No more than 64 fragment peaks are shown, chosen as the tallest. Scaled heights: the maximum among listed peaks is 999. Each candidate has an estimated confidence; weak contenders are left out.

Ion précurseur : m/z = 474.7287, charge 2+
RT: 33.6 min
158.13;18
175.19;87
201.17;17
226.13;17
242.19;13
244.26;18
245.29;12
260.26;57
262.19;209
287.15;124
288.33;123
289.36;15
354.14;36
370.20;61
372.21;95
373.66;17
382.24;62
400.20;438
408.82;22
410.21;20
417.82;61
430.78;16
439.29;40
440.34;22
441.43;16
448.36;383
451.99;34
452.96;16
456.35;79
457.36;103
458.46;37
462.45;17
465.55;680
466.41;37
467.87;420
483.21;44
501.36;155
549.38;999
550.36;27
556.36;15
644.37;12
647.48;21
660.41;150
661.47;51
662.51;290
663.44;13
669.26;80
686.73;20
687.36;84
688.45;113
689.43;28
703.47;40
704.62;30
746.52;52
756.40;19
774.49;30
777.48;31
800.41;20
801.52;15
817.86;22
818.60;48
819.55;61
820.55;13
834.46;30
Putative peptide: GGGDITWSR, probability 0.99
Formula: C40H61N13O14 | Theoretical neutral mass: 947.4461 Da | Share of listed intensity explained: 66% | Bonds covered: 7 of 8 | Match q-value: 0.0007 | Neutral mass: 947.443 Da | Order taken from the database: none
Assigned peaks: y1 +R (175.19) | y2 +S (262.19) | y3 +W (448.36) | y4 +T (549.38) | y5 +I (662.51) | y6 +D (777.48) | y7 +G (834.46) | y7++ (417.82) | b4 (287.15) | b5 +I (400.20) | b6 +T (501.36) | b7 +W (687.36) | b8 +S (774.49) | b5-H2O (382.24) | b6-H2O (483.21) | b7-H2O (669.26) | a5 (372.21) | precursor-H2O++ (465.55) | y4 M+1 (550.36) | y5 M+1 (663.44)

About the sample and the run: Material from Bacteroides thetaiotaomicron was analysed. Sample conditions: strain: 3731. Proteolysis: trypsin. Mass spectrometer LTQ Orbitrap Classic, fragmentation CID. The fragment scans are low resolution (about ±0.5 m/z).